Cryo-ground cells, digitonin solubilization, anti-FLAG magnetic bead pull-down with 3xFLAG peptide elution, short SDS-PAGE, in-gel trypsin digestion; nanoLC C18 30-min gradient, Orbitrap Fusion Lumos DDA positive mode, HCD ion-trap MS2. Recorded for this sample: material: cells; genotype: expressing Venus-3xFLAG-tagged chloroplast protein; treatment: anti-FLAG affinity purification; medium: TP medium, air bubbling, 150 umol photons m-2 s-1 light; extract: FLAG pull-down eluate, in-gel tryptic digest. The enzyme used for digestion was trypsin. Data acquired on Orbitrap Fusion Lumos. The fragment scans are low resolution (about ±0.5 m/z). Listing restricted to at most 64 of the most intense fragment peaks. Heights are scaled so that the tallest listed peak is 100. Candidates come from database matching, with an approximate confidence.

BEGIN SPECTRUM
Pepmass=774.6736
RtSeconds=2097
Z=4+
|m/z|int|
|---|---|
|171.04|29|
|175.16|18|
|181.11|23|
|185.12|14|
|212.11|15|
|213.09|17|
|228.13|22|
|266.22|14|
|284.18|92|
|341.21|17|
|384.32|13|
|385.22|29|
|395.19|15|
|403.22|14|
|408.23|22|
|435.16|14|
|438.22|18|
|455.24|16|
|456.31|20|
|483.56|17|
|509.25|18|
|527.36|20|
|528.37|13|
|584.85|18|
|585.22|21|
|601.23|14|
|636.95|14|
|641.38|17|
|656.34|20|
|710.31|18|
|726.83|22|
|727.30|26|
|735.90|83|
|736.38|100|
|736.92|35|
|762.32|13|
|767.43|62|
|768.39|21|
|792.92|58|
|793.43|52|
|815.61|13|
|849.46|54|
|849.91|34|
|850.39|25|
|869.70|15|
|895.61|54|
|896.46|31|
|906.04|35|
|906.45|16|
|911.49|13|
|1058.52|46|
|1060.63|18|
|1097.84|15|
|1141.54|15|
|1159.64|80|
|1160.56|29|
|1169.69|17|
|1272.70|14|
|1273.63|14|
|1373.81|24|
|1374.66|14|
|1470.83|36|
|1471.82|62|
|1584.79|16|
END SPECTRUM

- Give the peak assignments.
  [(175.16, "y1 +R"), (710.31, "y6"), (767.43, "y7 +G"), (384.32, "y7++"), (895.61, "y8 +K"), (1058.52, "y9 +Y"), (1159.64, "y10 +T"), (1272.70, "y11 +L"), (636.95, "y11++"), (1373.81, "y12 +T"), (1470.83, "y13 +P"), (736.38, "y13++"), (1584.79, "y14 +N"), (792.92, "y14++"), (849.46, "y15++ +L"), (906.04, "y16++ +L"), (171.04, "b2 +LG"), (284.18, "b3 +L"), (815.61, "b8"), (266.22, "b3-H2O"), (1141.54, "y22++ or y10-H2O"), (768.39, "y7 isotope"), (896.46, "y8 isotope"), (1160.56, "y10 isotope"), (1273.63, "y11 isotope"), (1374.66, "y12 isotope")]

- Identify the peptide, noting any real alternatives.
  LGLFPSVTAAGTAVLLNPTLTYKGSATFER [near certain, 99%]

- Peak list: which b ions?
  b2, b3 and b8.

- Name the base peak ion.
  You are looking at y13++ at m/z 736.38, which corresponds to the last 13 residues (PTLTYKGSATFER), charge 2+.

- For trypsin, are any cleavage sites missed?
  1 left uncut: after K23.

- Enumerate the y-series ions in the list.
  y1, y6, y7, y8, y9, y10, y11, y12, y13, y14, y15 and y16.